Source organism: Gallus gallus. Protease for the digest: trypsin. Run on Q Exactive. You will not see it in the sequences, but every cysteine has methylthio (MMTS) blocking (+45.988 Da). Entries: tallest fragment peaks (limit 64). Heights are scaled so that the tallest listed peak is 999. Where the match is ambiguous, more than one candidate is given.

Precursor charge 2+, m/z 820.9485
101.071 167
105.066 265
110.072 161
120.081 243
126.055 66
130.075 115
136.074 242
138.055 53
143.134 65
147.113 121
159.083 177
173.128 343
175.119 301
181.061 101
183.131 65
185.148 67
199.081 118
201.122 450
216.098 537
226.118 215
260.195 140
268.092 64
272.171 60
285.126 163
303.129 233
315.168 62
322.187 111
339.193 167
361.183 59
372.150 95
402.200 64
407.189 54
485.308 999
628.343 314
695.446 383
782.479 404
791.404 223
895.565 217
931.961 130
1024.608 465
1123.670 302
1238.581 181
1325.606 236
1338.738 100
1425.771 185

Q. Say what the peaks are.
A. 147.113: y1 | 260.195: y2 | 485.308: y4 | 695.446: y6 | 782.479: y7 | 895.565: y8 | 1024.608: y9 | 1123.670: y10 | 1425.771: y13 | 216.098: b2 | 303.129: b3 | 372.150: b4-H2O | 173.128: internal-LS-CO | 201.122: internal-LS | 226.118: internal-PQ | 315.168: internal-SQV | 402.200: internal-SSQV | 101.071: immonium Q

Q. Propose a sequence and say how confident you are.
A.
  SQSSQVELSPLPQLK - 0.99

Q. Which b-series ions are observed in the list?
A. b2 and b3.